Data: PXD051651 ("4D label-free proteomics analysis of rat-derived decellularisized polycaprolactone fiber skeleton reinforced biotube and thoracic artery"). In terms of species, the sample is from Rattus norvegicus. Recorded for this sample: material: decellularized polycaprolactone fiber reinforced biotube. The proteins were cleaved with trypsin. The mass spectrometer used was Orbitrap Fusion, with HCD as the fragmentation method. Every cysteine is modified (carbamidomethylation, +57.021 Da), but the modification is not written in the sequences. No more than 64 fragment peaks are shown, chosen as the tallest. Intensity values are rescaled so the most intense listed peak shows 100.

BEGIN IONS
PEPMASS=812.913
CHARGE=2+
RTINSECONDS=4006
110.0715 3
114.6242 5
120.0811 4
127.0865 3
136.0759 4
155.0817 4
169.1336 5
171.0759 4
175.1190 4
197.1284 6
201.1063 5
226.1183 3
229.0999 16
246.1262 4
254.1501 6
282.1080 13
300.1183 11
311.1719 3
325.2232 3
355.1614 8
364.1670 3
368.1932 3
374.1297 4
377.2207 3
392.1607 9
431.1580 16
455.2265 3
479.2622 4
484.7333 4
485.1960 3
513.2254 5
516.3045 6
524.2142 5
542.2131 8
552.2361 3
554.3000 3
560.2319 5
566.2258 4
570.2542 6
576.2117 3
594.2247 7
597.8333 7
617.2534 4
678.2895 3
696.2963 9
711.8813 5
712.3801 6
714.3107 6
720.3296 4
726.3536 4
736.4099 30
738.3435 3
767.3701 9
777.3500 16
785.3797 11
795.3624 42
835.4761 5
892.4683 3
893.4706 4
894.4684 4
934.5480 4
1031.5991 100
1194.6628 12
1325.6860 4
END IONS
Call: DSPMYPVVPVHLDR
Chance of being right: 99%
Modifications: none
Elemental formula: C73H113N19O21S
Share of listed intensity explained: 54%
Bond coverage: 8 of 13
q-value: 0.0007
Observed mass: 1623.811 Da
Residues whose order the peaks leave open: D1-S2, P9-D13
Peaks accounted for:
175.12: y1
736.41: y6
835.48: y7
934.55: y8
1031.60: y9
516.30: y9²⁺
1194.66: y10
597.83: y10²⁺
711.88: y12²⁺
300.12: b3
431.16: b4
594.22: b5
282.11: b3-H2O
576.21: b5-H2O
566.23: a5
169.13: internal PV-CO
197.13: internal PV
201.11: internal PM-CO
229.10: internal PM
392.16: internal PMY
110.07: imm(H)
136.08: imm(Y)
712.38: y12²⁺ isotope